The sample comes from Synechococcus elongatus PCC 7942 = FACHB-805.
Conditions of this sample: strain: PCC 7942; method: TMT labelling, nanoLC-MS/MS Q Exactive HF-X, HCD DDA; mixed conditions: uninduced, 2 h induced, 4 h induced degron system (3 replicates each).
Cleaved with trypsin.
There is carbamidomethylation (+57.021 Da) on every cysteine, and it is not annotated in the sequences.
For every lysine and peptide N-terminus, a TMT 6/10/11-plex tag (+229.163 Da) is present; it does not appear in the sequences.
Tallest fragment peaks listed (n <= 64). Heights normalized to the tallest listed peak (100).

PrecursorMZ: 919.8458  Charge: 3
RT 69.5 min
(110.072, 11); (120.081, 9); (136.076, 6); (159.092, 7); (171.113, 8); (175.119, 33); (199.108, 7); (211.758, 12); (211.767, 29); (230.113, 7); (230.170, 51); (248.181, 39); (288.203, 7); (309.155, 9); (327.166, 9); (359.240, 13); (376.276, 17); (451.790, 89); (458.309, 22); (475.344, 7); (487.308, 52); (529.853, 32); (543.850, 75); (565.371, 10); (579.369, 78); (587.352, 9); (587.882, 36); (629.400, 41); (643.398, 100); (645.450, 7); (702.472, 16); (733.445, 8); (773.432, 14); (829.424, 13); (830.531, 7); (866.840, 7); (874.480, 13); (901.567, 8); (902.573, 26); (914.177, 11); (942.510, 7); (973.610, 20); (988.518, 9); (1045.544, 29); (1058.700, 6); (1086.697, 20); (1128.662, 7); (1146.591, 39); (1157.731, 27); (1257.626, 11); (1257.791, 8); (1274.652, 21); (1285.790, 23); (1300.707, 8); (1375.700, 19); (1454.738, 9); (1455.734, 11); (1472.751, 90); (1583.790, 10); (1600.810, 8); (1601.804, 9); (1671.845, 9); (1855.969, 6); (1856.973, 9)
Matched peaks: 159.092 (imm. W), 171.113 (int VA), 175.119 (y1), 199.108 (int PT), 230.113 (int TQ), 230.170 (intact tag), 288.203 (y2), 309.155 (int QPT-H2O), 327.166 (int QPT), 359.240 (y3), 451.790 (b4++), 458.309 (y4), 487.308 (b5++), 543.850 (b6++), 579.369 (b7++), 587.352 (y5), 643.398 (b8++), 733.445 (b10-H2O++), 773.432 (y6), 874.480 (y7), 902.573 (b4), 914.177 (precursor-NH3+++), 973.610 (b5), 988.518 (y8), 1045.544 (y9), 1058.700 (a6), 1086.697 (b6), 1146.591 (y10), 1157.731 (b7), 1257.626 (y11-NH3), 1257.791 (a8), 1274.652 (y11), 1285.790 (b8), 1375.700 (y12), 1454.738 (y13-H2O), 1455.734 (y13-NH3), 1472.751 (y13), 1583.790 (y14-NH3), 1600.810 (y14), 1601.804 (y14 13C), 1671.845 (y15), 1855.969 (y17), 1856.973 (y17 13C)
Leading candidate: SLKDALAQPTQTGNTWEVALR, probability 99%
Formula: C116[13C]8H203N31[15N]2O37
Mass error: -2.6 ppm
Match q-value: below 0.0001
Neutral mass: 2756.516 Da
Residues whose order the peaks leave open: S1-D4